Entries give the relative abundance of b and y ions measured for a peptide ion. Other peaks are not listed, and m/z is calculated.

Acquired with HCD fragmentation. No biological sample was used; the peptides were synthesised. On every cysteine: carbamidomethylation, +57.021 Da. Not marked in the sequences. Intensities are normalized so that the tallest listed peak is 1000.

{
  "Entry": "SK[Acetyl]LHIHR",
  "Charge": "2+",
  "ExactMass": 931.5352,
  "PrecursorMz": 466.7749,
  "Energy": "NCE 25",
  "ions": [[175.119,560,"y1"],[258.145,810,"b2"],[281.664,130,"y4++"],[312.178,610,"y2"],[338.206,310,"y5++"],[371.229,320,"b3"],[423.259,240,"y6++"],[425.262,520,"y3"],[508.288,420,"b4"],[562.321,970,"y4"],[621.372,300,"b5"],[675.405,1000,"y5"],[758.431,340,"b6"]]
}

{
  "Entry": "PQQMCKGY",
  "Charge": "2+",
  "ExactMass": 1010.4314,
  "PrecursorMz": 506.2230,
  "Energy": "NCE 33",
  "ions": [[182.081,680,"y1"],[226.119,1000,"b2"],[239.103,300,"y2"],[354.177,550,"b3"],[367.198,460,"y3"],[415.686,180,"b7++"],[527.228,790,"y4"],[645.248,180,"b5"],[658.269,450,"y5"],[773.343,70,"b6"],[786.327,410,"y6"],[914.386,200,"y7"]]
}

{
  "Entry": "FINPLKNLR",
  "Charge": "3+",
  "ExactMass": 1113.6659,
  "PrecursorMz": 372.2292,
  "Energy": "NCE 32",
  "ions": [[175.119,500,"y1"],[261.160,90,"b2"],[288.203,170,"y2"],[370.742,790,"y6++"],[375.203,110,"b3"],[402.246,600,"y3"],[427.764,140,"y7++"],[530.341,1000,"y4"],[643.425,630,"y5"],[740.478,810,"y6"],[854.521,70,"y7"]]
}

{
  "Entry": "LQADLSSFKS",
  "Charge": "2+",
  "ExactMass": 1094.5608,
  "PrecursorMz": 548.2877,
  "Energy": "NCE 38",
  "ions": [[106.050,30,"y1"],[234.145,750,"y2"],[242.150,1000,"b2"],[313.187,130,"b3"],[381.213,300,"y3"],[428.214,140,"b4"],[468.245,320,"y4"],[555.277,410,"y5"],[668.361,250,"y6"],[783.388,180,"y7"],[854.425,570,"y8"],[982.484,70,"y9"]]
}

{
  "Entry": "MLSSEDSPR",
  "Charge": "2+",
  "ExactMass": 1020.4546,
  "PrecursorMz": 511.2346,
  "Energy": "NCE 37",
  "ions": [[175.119,110,"y1"],[245.132,160,"b2"],[272.172,70,"y2"],[359.204,330,"y3"],[474.231,90,"y4"],[603.273,90,"y5"],[690.305,220,"y6"],[777.337,1000,"y7"],[890.421,180,"y8"]]
}

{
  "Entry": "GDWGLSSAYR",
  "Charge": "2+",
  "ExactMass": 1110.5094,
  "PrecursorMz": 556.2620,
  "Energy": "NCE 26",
  "ions": [[173.056,30,"b2"],[175.119,50,"y1"],[338.182,70,"y2"],[359.135,70,"b3"],[409.219,90,"y3"],[416.156,220,"b4"],[470.238,300,"y8++"],[496.251,250,"y4"],[529.241,170,"b5"],[583.283,1000,"y5"],[616.273,40,"b6"],[696.367,350,"y6"],[753.389,830,"y7"],[939.468,70,"y8"]]
}

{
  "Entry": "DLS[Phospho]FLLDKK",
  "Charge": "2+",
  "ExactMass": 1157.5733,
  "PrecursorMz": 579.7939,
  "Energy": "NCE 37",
  "ions": [[147.113,370,"y1"],[229.118,190,"b2"],[275.208,1000,"y2"],[390.235,360,"y3"],[396.117,80,"b3"],[503.319,510,"y4"],[616.403,540,"y5"],[763.471,320,"y6"],[930.470,40,"y7"]]
}

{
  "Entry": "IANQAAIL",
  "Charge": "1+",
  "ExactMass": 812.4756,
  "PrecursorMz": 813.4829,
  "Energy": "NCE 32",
  "ions": [[185.128,260,"b2"],[299.171,370,"b3"],[427.230,440,"b4"],[498.267,820,"b5"],[569.304,1000,"b6"],[682.388,170,"b7"]]
}

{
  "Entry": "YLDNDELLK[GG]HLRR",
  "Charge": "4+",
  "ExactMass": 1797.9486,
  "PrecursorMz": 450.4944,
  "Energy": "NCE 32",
  "ions": [[175.119,210,"y1"],[277.155,140,"b2"],[291.185,140,"y4++"],[350.561,60,"y7+++"],[412.254,310,"y5++"],[468.796,940,"y6++"],[506.225,50,"b4"],[525.338,1000,"y7++"],[581.363,220,"y4"],[589.859,450,"y8++"],[621.251,100,"b5"],[647.373,440,"y9++"],[704.394,450,"y10++"],[761.908,540,"y11++"]]
}

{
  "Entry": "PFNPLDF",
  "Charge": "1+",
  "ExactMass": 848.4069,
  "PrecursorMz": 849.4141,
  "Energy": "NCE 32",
  "ions": [[245.128,360,"b2"],[281.113,140,"y2"],[359.171,1000,"b3"],[456.224,300,"b4"],[491.250,690,"y4"],[569.308,130,"b5"],[605.293,120,"y5"],[684.335,170,"b6"]]
}

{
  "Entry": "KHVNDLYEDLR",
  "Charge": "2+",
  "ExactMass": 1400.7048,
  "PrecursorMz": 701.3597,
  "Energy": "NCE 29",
  "ions": [[175.119,80,"y1"],[266.161,210,"b2"],[288.203,1000,"y2"],[365.230,140,"b3"],[532.273,30,"y4"],[594.299,30,"b5"],[637.312,950,"y10++"],[695.336,90,"y5"],[808.420,160,"y6"],[923.447,80,"y7"],[1037.490,440,"y8"],[1114.516,280,"b9"],[1136.558,610,"y9"],[1273.617,90,"y10"]]
}

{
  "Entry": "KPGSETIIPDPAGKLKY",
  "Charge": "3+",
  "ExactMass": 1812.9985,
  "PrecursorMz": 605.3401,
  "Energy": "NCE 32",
  "ions": [[182.081,170,"y1"],[226.155,30,"b2"],[300.653,20,"b6++"],[310.176,100,"y2"],[357.195,20,"b7++"],[388.737,880,"y7++"],[413.737,20,"b8++"],[423.260,30,"y3"],[446.250,40,"y8++"],[494.777,360,"y9++"],[499.251,40,"b5"],[600.299,310,"b6"],[607.861,10,"y11++"],[608.377,140,"y5"],[696.380,70,"b14++"],[713.383,1000,"b7"],[752.922,20,"b15++"],[776.466,710,"y7"],[816.970,10,"b16++"],[826.467,510,"b8"],[843.459,10,"y16++"],[891.493,80,"y8"],[988.546,340,"y9"],[1038.547,120,"b10"],[1101.630,10,"y10"]]
}

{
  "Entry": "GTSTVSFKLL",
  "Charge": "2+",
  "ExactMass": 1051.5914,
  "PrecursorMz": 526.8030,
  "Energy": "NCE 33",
  "ions": [[132.102,260,"y1"],[159.076,370,"b2"],[245.186,210,"y2"],[246.108,20,"b3"],[347.156,60,"b4"],[353.729,30,"y6++"],[373.281,400,"y3"],[446.225,40,"b5"],[520.349,270,"y4"],[533.257,30,"b6"],[607.381,1000,"y5"],[706.450,410,"y6"],[807.497,190,"y7"],[894.529,250,"y8"],[921.504,150,"b9"]]
}